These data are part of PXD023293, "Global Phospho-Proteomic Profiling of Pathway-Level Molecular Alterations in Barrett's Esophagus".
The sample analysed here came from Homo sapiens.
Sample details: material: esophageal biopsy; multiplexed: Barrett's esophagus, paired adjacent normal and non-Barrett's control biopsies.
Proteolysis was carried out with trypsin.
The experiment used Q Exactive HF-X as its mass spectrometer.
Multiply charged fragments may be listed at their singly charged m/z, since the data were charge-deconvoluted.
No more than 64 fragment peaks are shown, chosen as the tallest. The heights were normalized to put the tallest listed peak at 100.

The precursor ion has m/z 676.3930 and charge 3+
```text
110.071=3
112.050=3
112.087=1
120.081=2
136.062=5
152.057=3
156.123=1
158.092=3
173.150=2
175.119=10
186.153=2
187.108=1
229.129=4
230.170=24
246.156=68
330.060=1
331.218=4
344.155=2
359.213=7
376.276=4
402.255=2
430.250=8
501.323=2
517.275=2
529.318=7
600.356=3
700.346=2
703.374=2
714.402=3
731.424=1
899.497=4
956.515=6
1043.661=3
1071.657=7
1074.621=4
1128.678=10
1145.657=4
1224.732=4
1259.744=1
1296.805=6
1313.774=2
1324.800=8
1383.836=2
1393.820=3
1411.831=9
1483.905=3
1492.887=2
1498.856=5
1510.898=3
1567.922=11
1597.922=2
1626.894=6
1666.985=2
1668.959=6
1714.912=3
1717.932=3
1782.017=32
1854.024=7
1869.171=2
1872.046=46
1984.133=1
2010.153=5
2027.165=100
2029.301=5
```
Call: (+229.16)-EAVANK(+229.16)GPVSVGVDAR
Estimated probability: 99%
Modifications: a TMT 6/10/11-plex tag on the N-terminus and a TMT 6/10/11-plex tag on K6
Molecular formula: C82[13C]8H153N23[15N]2O27
Calculated mass: 2026.1577 Da
Mass error: -0.3 ppm
Share of listed intensity explained: 75%
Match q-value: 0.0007
Protein match: Cathepsin S (CTSS, P25774)
Residues: 240-255
Taxon: Homo sapiens
Order not fixed by the main ion series: P8-V9
Peak labels: [(2027.165, "p+"), (246.156, "y2+"), (1782.017, "b14+"), (230.170, "whole tag"), (1567.922, "b12+"), (175.119, "y1+"), (1128.678, "b7+"), (1411.831, "b10+"), (1324.800, "b9+"), (430.250, "b2+"), (359.213, "b1+"), (1071.657, "b6+"), (529.318, "b3+"), (956.515, "y10+"), (1296.805, "a9+"), (1668.959, "y15+"), (1498.856, "y13+"), (899.497, "y9+"), (331.218, "a1+"), (229.129, "y2-NH3+"), (1510.898, "b11+"), (600.356, "b4+"), (158.092, "y1-NH3+"), (1393.820, "b10-H2O+"), (1043.661, "a6+"), (714.402, "b5+"), (703.374, "y7+"), (1666.985, "b13+"), (501.323, "a3+"), (1597.922, "y14+"), (1492.887, "b11-H2O+"), (517.275, "y5+"), (1383.836, "a10+"), (344.155, "y3-NH3+"), (402.255, "a2+"), (1313.774, "y11+"), (187.108, "internal-VS"), (112.087, "immonium R-NH3")]